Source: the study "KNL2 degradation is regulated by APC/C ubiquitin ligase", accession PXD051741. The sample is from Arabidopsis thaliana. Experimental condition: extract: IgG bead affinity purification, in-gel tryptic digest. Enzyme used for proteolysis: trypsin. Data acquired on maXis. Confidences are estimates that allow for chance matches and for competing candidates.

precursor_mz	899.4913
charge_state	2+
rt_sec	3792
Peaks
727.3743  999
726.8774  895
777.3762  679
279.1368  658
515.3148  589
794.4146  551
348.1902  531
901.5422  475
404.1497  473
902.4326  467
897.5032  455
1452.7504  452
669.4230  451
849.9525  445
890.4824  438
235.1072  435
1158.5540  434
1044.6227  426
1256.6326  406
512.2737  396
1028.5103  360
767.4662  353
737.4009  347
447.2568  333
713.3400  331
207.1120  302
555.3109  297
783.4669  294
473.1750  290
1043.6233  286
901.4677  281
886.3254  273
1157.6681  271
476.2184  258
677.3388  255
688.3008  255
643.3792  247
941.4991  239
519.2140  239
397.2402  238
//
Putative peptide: VPDLSENFINPGAALLK
P(correct): 0.90
Also possible: n/a
PTMs: none
Share of listed intensity explained: 19%
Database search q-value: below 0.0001
Precursor neutral mass: 1796.968 Da
Identified fragments: {"b(5)+": 512.27, "y(7)+": 669.42, "y(8)+": 783.47, "y(16)++": 849.95, "prec-H2O++": 890.48, "b(8)+": 902.43, "y(10)+": 1043.62, "y(11)+": 1157.67}
Probably mixed in: AYLPVVESFGFSSQLR [z=2] - b(2)+ 235.11, b(3)+ 348.19, b(6)+ 643.38, y(7)+ 794.41, y(9)+ 1028.51, y(11)+ 1256.63, y(13)+ 1452.75